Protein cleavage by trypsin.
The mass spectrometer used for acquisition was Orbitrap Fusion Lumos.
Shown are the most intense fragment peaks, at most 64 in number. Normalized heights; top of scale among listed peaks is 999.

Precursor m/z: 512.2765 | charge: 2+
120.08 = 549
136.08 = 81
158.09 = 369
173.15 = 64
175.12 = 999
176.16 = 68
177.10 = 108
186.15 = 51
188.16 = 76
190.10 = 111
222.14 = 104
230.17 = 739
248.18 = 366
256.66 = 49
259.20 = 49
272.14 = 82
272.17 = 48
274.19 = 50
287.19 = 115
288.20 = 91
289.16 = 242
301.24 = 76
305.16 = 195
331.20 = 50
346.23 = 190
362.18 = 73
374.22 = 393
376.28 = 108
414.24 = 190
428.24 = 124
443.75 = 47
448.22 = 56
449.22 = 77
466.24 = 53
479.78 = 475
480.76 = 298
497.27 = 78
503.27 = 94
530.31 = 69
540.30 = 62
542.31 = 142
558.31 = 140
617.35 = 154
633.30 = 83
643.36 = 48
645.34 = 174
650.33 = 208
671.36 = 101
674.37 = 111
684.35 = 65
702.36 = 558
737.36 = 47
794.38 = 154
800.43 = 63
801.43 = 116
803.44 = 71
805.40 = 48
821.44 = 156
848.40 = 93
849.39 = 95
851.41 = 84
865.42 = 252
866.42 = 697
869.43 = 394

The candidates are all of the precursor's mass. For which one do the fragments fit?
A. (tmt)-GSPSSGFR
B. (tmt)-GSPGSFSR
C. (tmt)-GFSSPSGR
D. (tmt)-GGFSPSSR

Answer: A, (tmt)-GSPSSGFR.

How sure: near certain
Peak identities: 175.12 is y1; 230.17 is intact tag; 702.36 is b6; 120.08 is immonium F; 374.22 is b2; 158.09 is y1-NH3; 650.33 is y6; 305.16 is y2-NH3; 346.23 is a2; 645.34 is b5; 617.35 is a5; 558.31 is b4; 287.19 is b1; 674.37 is a6; 503.27 is p-H2O^2; 633.30 is y6-NH3; 449.22 is y4-NH3; 362.18 is y3-NH3; 530.31 is a4; 684.35 is b6-H2O; 540.30 is b4-H2O; 466.24 is y4; 259.20 is a1; 737.36 is y7